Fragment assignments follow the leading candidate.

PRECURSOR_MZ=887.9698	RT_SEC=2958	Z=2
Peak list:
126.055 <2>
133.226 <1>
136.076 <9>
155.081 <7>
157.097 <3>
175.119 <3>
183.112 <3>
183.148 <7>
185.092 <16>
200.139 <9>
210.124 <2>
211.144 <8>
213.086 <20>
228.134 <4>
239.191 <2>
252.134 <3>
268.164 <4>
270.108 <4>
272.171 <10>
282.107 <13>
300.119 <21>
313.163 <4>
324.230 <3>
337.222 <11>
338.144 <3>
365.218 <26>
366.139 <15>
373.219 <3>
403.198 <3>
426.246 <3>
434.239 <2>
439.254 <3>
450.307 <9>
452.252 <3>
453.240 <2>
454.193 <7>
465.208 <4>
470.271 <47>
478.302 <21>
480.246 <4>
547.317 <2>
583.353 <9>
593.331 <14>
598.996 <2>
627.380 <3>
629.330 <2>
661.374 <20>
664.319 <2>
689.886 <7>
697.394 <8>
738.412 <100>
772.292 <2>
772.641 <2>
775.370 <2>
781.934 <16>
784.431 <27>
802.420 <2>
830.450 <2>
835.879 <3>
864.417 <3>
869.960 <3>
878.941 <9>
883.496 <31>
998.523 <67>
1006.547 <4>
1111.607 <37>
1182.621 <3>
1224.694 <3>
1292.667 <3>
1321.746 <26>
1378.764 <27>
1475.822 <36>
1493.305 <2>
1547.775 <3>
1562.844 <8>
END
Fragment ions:
y1 +R	175.119
y2 +P	272.171
y3 +T	373.219
y4 +P	470.271
y5 +I	583.353
y6 +N	697.394
y7 +S	784.431
y8 +V	883.496
y9 +D	998.523
y10 +I	1111.607
y11 +L	1224.694
y12 +P	1321.746
y12++	661.374
y13 +G	1378.764
y13++	689.886
y14 +P	1475.822
y14++	738.412
y15 +S	1562.844
y15++	781.934
y16++ +P	830.450
b2 +DP	213.086
b3 +S	300.119
b5 +PG	454.193
b7 +PL	664.319
y4-NH3	453.240
b3-H2O	282.107
a2	185.092
internal-PG	155.081
internal-PL-CO	183.148
internal-NI-CO	200.139
internal-PL	211.144
internal-NI	228.134
internal-PGP	252.134
internal-GPL	268.164
internal-PLI	324.230
internal-PGPL	365.218
internal-PLID	439.254
internal-PGPLI	478.302
internal-PGPLID	593.331
Proposed sequence: DPSPGPLIDVSNIPTPR
Certainty: 99%
Close rivals: none in contention
Modified residues: none; Elemental formula: C78H127N21O26; Error: -0.6 ppm; Protein: Exocyst complex component 4 (Exoc4, O35382); Taxon: Mus musculus; Neutral mass: 1773.925 Da

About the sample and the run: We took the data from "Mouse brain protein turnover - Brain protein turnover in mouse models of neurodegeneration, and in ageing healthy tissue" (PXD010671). The origin of the sample is Mus musculus. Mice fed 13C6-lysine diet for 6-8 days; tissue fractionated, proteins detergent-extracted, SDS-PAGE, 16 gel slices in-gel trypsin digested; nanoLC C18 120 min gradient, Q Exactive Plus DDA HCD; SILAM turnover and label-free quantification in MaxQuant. Recorded for this sample: medium: heavy lysine (13C6-lysine) diet. Digestion was done with trypsin. Dissociation method: HCD.